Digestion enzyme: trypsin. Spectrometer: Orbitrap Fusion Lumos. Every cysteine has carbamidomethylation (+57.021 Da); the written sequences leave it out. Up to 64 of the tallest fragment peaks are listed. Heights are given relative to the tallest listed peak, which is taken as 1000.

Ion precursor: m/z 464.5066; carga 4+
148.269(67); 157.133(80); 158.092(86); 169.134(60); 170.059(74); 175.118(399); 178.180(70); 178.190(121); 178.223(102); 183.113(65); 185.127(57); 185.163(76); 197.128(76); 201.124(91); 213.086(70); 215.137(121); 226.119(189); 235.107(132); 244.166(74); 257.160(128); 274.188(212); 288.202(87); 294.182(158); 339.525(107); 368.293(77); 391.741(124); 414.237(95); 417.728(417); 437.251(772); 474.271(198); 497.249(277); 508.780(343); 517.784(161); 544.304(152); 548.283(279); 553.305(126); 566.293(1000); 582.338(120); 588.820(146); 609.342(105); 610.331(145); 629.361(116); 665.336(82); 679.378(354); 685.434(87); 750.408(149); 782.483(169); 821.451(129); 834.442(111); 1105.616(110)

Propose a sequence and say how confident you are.
KIHTEPQLSAALEYVR, probability 0.99

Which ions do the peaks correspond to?
y(1)+ at 175.118 | y(2)+ at 274.188 | y(3)+ at 437.251 | y(4)+ at 566.293 | y(5)+ at 679.378 | y(6)+ at 750.408 | y(7)+ at 821.451 | b(5)+ at 609.342 | b(7)+ at 834.442 | b(7)++ at 417.728 | b(8)++ at 474.271 | b(9)++ at 517.784 | b(10)+ at 1105.616 | b(10)++ at 553.305 | b(11)++ at 588.820 | y(1)-NH3+ at 158.092 | y(2)-NH3+ at 257.160 | y(4)-H2O+ at 548.283 | b(9)-H2O++ at 508.780 | b(10)-H2O++ at 544.304 | int AL-CO at 157.133 | int LS-H2O at 183.113 | int AL at 185.127 | int LS at 201.124 | int PQ at 226.119

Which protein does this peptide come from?
Glutamine--tRNA ligase (QARS1, P47897), residues 80 to 95.

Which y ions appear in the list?
y1, y2, y3, y4, y5, y6 and y7.

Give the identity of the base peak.
For m/z 566.293, the assignment is y(4)+: the last 4 residues (EYVR), charge 1+.

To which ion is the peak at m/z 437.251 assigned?
m/z 437.251 = y(3)+; the last 3 residues (YVR), charge 1+.